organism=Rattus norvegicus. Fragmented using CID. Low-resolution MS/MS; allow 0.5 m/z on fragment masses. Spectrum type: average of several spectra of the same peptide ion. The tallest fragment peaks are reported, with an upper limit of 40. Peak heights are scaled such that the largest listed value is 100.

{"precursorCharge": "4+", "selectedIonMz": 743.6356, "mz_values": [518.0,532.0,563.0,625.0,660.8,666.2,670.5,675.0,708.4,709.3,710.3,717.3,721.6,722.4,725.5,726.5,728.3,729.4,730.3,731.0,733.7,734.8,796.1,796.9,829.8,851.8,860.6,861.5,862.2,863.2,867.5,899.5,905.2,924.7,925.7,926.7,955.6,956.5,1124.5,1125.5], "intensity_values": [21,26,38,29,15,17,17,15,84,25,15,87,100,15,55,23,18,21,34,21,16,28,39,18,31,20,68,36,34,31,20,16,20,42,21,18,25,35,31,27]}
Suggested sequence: RGHIEDC(cam)GHWTQIEKPAEVNQILIK
Confidence in the match: 0.99
Modifications: carbamidomethylation on C7 | Elemental formula: C130H207N39O39S | Theoretical neutral mass: 2970.5134 Da | Share of listed intensity explained: 39% | Protein's organism: Rattus norvegicus | Order not fixed by the main ion series: R1-D6, C7-H9, T11-I13, P16-A17, E18-V19, N20-K25
Assignments:
b9++	532.0
y10++	563.0
b10++	625.0
b6	708.4
b6 M+1	709.3
y6	728.3
b13++	796.1
b14++	860.6
b15++	924.7
y16++	955.6
y8	956.5
y10	1124.5
y10 M+1	1125.5